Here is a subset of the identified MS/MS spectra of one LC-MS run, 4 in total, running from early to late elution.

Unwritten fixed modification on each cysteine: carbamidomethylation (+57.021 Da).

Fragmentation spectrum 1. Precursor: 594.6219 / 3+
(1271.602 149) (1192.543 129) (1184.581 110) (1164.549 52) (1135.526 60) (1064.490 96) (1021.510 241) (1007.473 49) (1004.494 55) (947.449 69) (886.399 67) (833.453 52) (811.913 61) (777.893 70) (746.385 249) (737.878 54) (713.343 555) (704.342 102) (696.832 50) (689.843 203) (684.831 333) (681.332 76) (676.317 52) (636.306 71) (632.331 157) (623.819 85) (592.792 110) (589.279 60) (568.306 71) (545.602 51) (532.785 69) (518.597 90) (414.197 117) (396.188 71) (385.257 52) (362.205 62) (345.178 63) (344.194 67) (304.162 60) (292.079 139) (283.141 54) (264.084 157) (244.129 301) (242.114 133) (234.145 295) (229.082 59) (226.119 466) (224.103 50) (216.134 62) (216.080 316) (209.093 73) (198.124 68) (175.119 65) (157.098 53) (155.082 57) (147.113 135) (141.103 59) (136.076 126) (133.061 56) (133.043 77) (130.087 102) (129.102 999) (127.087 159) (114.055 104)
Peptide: (+43.01)-ANKGPSYGMSREVQSK [0.90]
Formula: C73H120N24O26S
Precursor mass error: -4.9 ppm
Intensity explained: 50%
Protein match: Transgelin (TAGLN, Q01995)
Residues the ladder does not order: A1-N2, G8-M9, S10-R11, E12-V13
Fragment annotation:
y1-H2O 129.10
y1-NH3 130.09
Y immonium 136.08
y1 147.11
y2-H2O 216.13
internal GPS-H2O 224.10
y2 234.15
internal GPS 242.11
y3-H2O 344.19
y3-NH3 345.18
y3 362.21
y14 3+ 518.60
y10 2+ 592.79
y11 2+ 636.31
y12-NH3 2+ 676.32
y12 2+ 684.83
y13-H2O 2+ 704.34
y13 2+ 713.34
y7 833.45
y8-NH3 947.45
y9-NH3 1004.49
y9 1021.51
y10 1184.58
b11 1192.54
y11 1271.60

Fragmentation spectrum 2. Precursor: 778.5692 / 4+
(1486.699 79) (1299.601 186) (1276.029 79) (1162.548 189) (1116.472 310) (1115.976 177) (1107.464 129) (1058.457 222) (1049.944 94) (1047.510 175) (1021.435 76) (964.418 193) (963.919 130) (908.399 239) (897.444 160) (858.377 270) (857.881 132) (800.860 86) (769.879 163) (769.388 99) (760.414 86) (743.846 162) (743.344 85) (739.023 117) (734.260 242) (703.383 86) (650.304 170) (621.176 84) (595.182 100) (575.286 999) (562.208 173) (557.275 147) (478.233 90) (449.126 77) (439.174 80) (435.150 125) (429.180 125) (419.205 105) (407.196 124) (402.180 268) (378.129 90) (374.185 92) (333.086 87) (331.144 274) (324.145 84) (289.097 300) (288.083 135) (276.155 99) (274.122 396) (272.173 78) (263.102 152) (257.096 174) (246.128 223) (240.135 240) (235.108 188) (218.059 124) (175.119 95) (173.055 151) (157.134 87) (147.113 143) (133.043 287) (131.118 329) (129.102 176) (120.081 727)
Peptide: LCGACGN(+0.98)FDGDQTNDWHDSQEKPAMEK [0.98]
Formula: C127H187N37O49S3
Precursor mass error: +1.2 ppm
Intensity explained: 80%
Protein match: IgGFc-binding protein (FCGBP, Q9Y6R7)
Residues the ladder does not order: L1-C2, G6-N7, G10-Q12, S19-E21
Fragment annotation:
F immonium 120.08
y1-H2O 129.10
C(cam) immonium 133.04
y1 147.11
internal GN(+0.98) 173.06
internal CG 218.06
internal N(+0.98)F-CO 235.11
a2 246.13
internal N(+0.98)F 263.10
b2 274.12
y2 276.16
internal DGD 288.08
internal CGA 289.10
internal WH 324.15
b3 331.14
internal CGN(+0.98) 333.09
a4 374.19
internal N(+0.98)FD 378.13
b4 402.18
y3 407.20
internal PAME 429.18
internal GN(+0.98)FD 435.15
internal DWH 439.17
internal CGAC 449.13
y4 478.23
y5-H2O 557.28
b5 562.21
y5 575.29
y11 2+ 650.30
y6 703.38
b7 734.26
y12 2+ 743.34
y13 2+ 800.86
y14 2+ 857.88
y14 2+ isotope 858.38
y15 2+ 908.40
y16-NH3 2+ 963.92
y16-NH3 2+ isotope 964.42
y17-NH3 2+ 1021.44
y9 1047.51
y18-NH3 2+ 1049.94
y18 2+ 1058.46
y19-NH3 2+ 1107.46
y19 2+ 1115.98
y19 2+ isotope 1116.47
y10 1162.55
y11 1299.60

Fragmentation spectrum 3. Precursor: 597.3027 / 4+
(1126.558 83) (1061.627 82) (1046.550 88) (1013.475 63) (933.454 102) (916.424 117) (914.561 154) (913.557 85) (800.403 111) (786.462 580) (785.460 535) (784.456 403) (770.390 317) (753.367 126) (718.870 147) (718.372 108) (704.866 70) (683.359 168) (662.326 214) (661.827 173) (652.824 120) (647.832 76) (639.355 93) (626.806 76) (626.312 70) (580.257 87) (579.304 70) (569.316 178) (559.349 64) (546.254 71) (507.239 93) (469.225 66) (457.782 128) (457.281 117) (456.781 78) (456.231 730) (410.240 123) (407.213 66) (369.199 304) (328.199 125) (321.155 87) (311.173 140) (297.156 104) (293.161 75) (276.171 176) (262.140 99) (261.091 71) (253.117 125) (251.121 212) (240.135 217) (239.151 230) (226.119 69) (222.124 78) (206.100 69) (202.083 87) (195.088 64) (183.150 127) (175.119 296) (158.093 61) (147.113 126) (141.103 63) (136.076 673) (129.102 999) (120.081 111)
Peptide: QKAPLASFN(+0.98)HSSALYSNLSGHR [0.85]
Formula: C104H160N32O33
Precursor mass error: -0.4 ppm
Intensity explained: 45%
Protein match: Synemin (SYNM, O15061)
Residues the ladder does not order: Q1-A3, P4-L14, G20-H21
Fragment annotation:
b2-H2O 2+ 120.08
Y immonium 136.08
y1-NH3 158.09
y1 175.12
internal GH 195.09
internal SN 202.08
b2-H2O 239.15
b2-NH3 240.14
b3-NH3 311.17
b3 328.20
y3 369.20
y4 456.23
y5 569.32
b12-H2O 2+ 626.31
b12-NH3 2+ 626.81
b13-H2O 2+ 661.83
b13-NH3 2+ 662.33
y6 683.36
b14-H2O 2+ 718.37
b14-H2O 2+ isotope 718.87
y7-NH3 753.37
y7 770.39
y8-NH3 916.42
y8 933.45

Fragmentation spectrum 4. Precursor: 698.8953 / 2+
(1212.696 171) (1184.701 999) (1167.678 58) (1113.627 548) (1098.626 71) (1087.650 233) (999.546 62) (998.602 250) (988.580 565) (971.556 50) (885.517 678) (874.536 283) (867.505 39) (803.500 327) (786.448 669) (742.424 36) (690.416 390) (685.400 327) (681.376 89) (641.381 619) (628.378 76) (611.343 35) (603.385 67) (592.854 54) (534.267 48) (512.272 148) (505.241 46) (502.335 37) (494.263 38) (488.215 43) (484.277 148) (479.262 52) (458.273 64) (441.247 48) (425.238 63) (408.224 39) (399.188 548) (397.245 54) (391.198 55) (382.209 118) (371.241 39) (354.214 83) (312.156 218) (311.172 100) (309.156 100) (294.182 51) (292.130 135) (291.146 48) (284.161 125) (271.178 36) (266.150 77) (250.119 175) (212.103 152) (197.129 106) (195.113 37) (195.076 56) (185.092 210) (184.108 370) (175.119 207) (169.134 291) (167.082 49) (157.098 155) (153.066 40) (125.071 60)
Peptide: NPPVNAISTTLLR as its M+1 isotope [0.90]
Formula: C61H106N18O19
Intensity explained: 51%
Protein match: Peroxisomal bifunctional enzyme (EHHADH, Q08426)
Residues the ladder does not order: T10-L12
Fragment annotation:
internal PV-CO 169.13
y1 175.12
a2 184.11
b2-NH3 195.08
internal PP 195.11
internal PV 197.13
b2 212.10
y2-NH3 271.18
b3-H2O 291.15
b3-NH3 292.13
internal PPV 294.18
b3 309.16
internal PVN 311.17
internal PVNA 382.21
b4-NH3 391.20
b4 408.22
internal PPVNA 479.26
y4 502.34
b5-NH3 505.24
y11 2+ 592.85
y5 603.39
y12 2+ 641.38
y6 690.42
y7 803.50
y8 874.54
y9-NH3 971.56
y9 988.58
y10 1087.65
y11-NH3 1167.68
y11 1184.70
Probably mixed in: SPVDIVTGGISPVR (2+, m/z 698.89): b2 185.09, b3 284.16, y3 371.24, b4 399.19, y4 458.27, b5 512.27, b6 611.34, y6 628.38, y7 685.40, y8 786.45, y9 885.52, y10 998.60, y11 1113.63, y12 1212.70

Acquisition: Sample origin: Homo sapiens. Conditions of this sample: clinical group: histologically normal; time: adult; material: colon; extract: basic reversed-phase peptide fractionation; method: basic reversed-phase fractionation, LTQ Orbitrap Elite; fraction: 20. Protein digestion was performed with trypsin. Ion dissociation was performed by HCD.